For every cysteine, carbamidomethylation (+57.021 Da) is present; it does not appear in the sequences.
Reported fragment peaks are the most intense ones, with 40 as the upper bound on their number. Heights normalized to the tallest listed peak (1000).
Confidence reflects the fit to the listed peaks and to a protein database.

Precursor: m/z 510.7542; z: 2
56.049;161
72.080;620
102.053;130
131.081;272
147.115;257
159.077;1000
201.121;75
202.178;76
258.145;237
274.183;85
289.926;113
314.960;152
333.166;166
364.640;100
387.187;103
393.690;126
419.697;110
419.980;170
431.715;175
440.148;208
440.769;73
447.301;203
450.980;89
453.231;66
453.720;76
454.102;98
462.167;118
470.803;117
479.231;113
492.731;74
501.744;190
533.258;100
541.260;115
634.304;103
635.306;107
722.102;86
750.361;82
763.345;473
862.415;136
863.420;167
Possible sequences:
- LSGETASAER	45%
Measured neutral mass: 1019.494 Da
Fragment ions:
  763.345 y7
  258.145 b3
  501.744 precursor-H2O++
  102.053 imm(E)
  541.260 b6-H2O
  634.304 y6
  387.187 b4
  533.258 y5
  201.121 b2

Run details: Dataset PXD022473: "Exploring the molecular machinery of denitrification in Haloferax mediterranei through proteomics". Sample from Haloferax mediterranei ATCC 33500. Conditions of this sample: strain: R-4 (ATCC 33500); material: membrane fraction (detergent micelles); genotype: wild type; treatment: anaerobic with 50 mM nitrate (denitrifying); time: 6 days anaerobic incubation; medium: 20% salt water with 0.5% yeast extract; extract: Triton X-100 solubilised membrane proteins; method: reversed-phase peptide LC, positive ESI QTOF, Auto MS/MS. The digest was prepared with trypsin. MS/MS fragmentation: CID.